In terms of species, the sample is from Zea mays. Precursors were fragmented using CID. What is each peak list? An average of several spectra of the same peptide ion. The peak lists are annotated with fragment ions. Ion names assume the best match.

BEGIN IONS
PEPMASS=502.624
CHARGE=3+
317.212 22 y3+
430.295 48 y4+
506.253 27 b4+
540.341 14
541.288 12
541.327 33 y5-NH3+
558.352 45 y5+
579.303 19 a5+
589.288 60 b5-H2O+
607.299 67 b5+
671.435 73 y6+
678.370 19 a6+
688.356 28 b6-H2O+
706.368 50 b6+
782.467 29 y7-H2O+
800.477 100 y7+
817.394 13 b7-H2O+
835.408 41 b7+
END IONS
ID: KFTETVELQIGLK - 99%
Modifications: none; Monoisotopic mass: 1504.8501 Da; Intensity explained: 96%